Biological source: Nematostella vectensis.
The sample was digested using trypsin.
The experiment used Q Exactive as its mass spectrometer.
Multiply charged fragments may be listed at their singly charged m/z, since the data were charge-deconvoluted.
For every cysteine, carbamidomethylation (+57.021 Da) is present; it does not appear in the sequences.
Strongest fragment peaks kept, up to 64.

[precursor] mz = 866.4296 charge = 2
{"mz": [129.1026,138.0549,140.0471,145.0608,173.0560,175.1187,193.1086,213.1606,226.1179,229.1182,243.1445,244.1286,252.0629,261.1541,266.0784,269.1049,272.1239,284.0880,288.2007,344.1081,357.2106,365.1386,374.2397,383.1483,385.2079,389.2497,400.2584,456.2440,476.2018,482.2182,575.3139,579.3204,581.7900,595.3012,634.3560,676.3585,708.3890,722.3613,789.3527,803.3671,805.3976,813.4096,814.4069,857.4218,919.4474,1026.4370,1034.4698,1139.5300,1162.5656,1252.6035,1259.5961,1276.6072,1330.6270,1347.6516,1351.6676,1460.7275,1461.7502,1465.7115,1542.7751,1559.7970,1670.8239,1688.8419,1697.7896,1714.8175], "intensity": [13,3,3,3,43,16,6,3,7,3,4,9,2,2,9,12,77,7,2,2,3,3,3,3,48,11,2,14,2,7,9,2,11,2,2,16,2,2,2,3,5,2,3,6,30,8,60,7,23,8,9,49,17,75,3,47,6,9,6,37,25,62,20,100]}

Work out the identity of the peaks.
a1+ 145.0608 | b1+ 173.0560 | y1+ 175.1187 | int VL 213.1606 | int NK 243.1445 | a2+ 244.1286 | b2+ 272.1239 | y2+ 288.2007 | a3+ 357.2106 | b3+ 385.2079 | y3+ 389.2497 | b4+ 456.2440 | y5+ 575.3139 | y10++ 581.7900 | y6+ 676.3585 | y13-NH3++ 722.3613 | y7+ 805.3976 | b7+ 813.4096 | precursor-H2O++ 857.4218 | y8+ 919.4474 | y9+ 1034.4698 | b10-H2O+ 1139.5300 | y10+ 1162.5656 | y11-NH3+ 1259.5961 | y11+ 1276.6072 | y12-NH3+ 1330.6270 | y12+ 1347.6516 | y13+ 1460.7275 | y14-NH3+ 1542.7751 | y14+ 1559.7970

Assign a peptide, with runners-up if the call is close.
[Carbamyl]-EVLANKDNETGETIR
Posterior probability: 0.90

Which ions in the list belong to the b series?
b1, b2, b3, b4 and b7.

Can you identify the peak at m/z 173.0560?
The ion observed at m/z 173.0560 is b1+. It represents the first residue (E), charge 1+.